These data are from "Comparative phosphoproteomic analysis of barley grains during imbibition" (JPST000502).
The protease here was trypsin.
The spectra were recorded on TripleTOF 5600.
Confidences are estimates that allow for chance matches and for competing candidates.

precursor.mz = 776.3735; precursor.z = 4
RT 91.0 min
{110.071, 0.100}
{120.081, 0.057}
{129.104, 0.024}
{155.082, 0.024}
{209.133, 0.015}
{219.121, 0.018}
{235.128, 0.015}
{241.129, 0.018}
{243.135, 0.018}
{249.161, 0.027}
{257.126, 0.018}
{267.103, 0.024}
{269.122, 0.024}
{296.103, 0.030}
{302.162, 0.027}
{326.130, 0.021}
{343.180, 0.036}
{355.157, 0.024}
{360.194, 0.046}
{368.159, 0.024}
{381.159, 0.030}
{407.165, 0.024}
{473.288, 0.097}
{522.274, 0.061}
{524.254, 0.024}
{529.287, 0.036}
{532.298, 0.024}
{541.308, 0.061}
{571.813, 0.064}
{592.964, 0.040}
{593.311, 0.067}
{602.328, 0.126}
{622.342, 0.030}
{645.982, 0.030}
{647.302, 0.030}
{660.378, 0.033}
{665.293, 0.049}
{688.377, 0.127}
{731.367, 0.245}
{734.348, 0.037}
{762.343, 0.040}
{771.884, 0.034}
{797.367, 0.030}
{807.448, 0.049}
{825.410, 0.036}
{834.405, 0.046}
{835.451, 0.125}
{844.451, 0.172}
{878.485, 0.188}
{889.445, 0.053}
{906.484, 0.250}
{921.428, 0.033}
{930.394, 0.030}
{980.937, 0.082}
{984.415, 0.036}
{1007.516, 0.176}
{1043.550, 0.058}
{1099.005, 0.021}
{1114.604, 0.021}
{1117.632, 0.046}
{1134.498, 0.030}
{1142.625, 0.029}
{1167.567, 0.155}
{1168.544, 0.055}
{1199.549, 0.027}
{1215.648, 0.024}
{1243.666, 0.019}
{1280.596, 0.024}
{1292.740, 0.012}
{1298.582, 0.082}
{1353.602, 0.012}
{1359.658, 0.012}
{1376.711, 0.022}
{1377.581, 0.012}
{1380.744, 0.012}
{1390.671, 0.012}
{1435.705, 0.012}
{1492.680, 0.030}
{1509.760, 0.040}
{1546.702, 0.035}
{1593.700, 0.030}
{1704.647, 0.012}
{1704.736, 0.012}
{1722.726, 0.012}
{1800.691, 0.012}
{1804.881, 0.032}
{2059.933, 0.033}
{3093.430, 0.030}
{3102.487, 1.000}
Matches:
  REIAAFFAHVTHETGHMC[Carbamidomethyl]YIEEIGGAR	high, 99%
Precursor neutral mass: 3101.465 Da | Order taken from the database: R1-A5, G24-R27
Ions assigned:
  110.071 imm(H)
  120.081 imm(F)
  243.135 int EI
  269.122 b2-NH3
  326.130 int GHM
  360.194 y4
  368.159 int THE
  473.288 y5
  522.274 b9++
  541.308 b5
  571.813 b10++
  602.328 y6
  622.342 b11++
  645.982 b17+++
  688.377 b6
  731.367 y7
  771.884 precursor-H2O++++
  797.367 y14++
  807.448 a7
  825.410 b15-H2O++
  834.405 b15++
  835.451 b7
  844.451 y8
  878.485 a8
  889.445 b8-NH3
  906.484 b8
  930.394 y16++
  980.937 y17++
  1007.516 y9
  1043.550 b9
  1099.005 y19++
  1134.498 y20++
  1142.625 b10
  1167.567 y10
  1199.549 y21-NH3++
  1243.666 b11
  1280.596 y11-H2O
  1298.582 y11
  1380.744 b12
  1492.680 y13
  1509.760 b13
  1593.700 y14
  1704.736 y15-H2O
  1722.726 y15
  1804.881 b16
  2059.933 y18
  3102.487 precursor